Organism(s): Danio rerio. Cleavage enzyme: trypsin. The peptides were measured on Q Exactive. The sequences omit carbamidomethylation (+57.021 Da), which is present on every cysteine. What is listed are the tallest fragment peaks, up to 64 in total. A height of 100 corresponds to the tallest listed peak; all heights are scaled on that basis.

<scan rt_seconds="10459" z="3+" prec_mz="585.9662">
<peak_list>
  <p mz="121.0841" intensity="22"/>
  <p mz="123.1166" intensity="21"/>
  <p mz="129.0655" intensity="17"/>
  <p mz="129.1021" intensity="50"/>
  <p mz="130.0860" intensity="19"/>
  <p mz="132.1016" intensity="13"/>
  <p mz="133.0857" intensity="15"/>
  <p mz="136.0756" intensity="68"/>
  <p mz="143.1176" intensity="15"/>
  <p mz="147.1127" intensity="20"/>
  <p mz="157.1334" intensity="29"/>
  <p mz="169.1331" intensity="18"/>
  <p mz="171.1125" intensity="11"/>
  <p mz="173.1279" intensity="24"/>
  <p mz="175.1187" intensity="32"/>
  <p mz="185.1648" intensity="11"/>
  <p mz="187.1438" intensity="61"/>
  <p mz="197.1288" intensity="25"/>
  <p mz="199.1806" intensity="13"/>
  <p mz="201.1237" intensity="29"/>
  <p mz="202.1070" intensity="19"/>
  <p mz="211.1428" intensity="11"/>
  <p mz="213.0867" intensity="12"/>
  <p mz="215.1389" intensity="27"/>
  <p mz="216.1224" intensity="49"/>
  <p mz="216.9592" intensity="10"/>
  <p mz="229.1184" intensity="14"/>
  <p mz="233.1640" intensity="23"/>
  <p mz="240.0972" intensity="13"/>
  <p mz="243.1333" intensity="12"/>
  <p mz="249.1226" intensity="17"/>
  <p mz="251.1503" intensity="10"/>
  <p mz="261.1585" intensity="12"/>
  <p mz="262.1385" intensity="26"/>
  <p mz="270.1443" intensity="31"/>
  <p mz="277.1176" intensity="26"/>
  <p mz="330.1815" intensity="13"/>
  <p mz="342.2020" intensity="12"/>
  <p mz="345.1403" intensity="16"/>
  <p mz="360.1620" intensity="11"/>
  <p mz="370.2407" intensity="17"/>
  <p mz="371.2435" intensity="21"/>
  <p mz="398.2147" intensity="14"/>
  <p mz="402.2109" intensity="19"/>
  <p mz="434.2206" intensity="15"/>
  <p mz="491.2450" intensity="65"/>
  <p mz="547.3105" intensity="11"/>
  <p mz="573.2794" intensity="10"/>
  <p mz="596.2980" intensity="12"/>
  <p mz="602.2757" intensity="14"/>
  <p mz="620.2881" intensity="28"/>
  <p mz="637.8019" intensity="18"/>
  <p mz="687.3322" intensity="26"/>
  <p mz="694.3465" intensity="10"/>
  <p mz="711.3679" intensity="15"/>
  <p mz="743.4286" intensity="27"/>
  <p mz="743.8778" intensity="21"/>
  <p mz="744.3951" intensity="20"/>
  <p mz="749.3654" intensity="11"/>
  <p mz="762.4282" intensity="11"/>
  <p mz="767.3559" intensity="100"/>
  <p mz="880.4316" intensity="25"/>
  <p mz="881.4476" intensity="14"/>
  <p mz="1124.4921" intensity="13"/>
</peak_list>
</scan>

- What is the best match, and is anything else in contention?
  TLNSLEAFIFETQDK
Confidence: 0.99

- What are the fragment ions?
  767.3559 → y_6
491.2450 → y_4
187.1438 → a_2
129.1021 → y_1-H2O
620.2881 → y_5
215.1389 → b_2
262.1385 → y_2
880.4316 → y_7
197.1288 → b_2-H2O
147.1127 → y_1
130.0860 → y_1-NH3
345.1403 → int. TQD
711.3679 → b_7-H2O
602.2757 → y_5-H2O

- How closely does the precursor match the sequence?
  The calculated m/z equals 585.9648; accordingly, the error equals +2.3 ppm.

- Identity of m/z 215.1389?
  Peak at m/z 215.1389, assigned b_2: the first 2 residues (TL), charge 1+.

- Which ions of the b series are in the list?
  b2.